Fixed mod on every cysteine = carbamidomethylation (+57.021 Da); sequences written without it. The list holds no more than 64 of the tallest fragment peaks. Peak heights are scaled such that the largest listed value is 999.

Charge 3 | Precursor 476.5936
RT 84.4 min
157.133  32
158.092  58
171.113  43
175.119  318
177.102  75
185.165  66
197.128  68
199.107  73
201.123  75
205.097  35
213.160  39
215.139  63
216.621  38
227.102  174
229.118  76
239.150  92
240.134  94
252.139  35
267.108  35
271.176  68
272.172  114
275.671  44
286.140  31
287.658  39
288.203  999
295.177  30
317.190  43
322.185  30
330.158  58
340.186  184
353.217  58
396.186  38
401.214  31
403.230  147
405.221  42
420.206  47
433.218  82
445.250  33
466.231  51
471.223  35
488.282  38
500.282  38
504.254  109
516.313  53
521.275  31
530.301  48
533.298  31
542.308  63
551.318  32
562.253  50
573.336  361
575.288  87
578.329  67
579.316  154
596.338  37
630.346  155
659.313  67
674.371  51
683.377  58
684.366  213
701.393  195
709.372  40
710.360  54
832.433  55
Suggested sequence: QKPELMQGLDIR [99%]
Mass error: -0.9 ppm
Matched intensity: 66%
Bond coverage: 7 of 11
Precursor neutral mass: 1426.759 Da
Stretches of unproven order: Q1-L5
Ion assignments: 288.203 [y2] | 573.336 [y5] | 175.119 [y1] | 684.366 [y6-NH3] | 701.393 [y6] | 340.186 [int PEL] | 227.102 [int PE] | 579.316 [b5-NH3] | 403.230 [y3] | 240.134 [b2-NH3] | 239.150 [b2-H2O] | 229.118 [int LD] | 201.123 [int LD-CO] | 199.107 [int PE-CO] | 271.176 [y2-NH3] | 578.329 [b5-H2O] | 683.377 [y6-H2O] | 158.092 [y1-NH3] | 832.433 [y7] | 710.360 [b6-NH3] | 516.313 [y4] | 466.231 [b4-NH3] | 171.113 [int GL] | 709.372 [b6-H2O] | 596.338 [b5] | 471.223 [int PELM] | 286.140 [int GLD]

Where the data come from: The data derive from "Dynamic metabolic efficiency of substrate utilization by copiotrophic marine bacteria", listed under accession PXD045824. The study's record names Alteromonas macleodii and Ruegeria pomeroyi DSS-3. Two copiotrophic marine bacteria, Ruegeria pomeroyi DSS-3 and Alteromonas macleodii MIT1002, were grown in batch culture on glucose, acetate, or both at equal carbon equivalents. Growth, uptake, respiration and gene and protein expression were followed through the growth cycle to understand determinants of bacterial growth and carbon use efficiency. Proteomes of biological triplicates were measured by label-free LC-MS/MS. Sample conditions: strain: DSS-3; material: cells; medium: acetate. Proteins were cut into peptides with trypsin. Measured on Orbitrap Fusion.